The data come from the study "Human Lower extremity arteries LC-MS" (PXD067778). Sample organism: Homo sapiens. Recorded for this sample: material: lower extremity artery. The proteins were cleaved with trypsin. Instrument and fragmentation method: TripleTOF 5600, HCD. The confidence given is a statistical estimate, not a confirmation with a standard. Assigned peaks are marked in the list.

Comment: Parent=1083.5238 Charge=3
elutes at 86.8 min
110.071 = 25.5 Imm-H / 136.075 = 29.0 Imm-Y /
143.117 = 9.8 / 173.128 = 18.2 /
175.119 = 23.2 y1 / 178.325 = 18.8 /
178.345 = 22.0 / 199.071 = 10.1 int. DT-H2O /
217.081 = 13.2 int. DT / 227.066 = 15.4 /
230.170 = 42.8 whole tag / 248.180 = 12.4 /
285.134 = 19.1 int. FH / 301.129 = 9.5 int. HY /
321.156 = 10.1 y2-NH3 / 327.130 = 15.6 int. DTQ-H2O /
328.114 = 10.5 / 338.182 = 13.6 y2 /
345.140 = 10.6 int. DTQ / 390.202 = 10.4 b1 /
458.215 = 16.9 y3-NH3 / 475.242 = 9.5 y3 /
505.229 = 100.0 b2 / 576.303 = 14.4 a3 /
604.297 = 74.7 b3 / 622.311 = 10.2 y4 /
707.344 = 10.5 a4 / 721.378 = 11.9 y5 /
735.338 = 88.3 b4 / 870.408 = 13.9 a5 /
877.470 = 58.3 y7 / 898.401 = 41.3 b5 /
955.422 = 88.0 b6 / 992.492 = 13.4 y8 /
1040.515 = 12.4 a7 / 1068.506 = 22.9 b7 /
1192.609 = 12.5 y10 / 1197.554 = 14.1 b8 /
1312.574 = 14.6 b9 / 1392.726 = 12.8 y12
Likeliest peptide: [TMT6plex]-C[Carbamidomethyl]DVMYGIEDTQDTVSLTVDGVVFHYR
Chance of being right: 99%
PTMs: a TMT 6/10/11-plex tag on the N-terminus and carbamidomethylation on C1
Theoretical neutral mass: 3247.5369 Da
Precursor error: +3.9 ppm
Share of listed intensity explained: 89%
Backbone bonds with an ion: 18 of 25
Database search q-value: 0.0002
Source protein: Versican core protein (VCAN, P13611)
Taxon: Homo sapiens
Precursor neutral mass: 3247.550 Da
Residues whose order the peaks leave open: T10-V14, S15-L16, T17-V18, G20-V21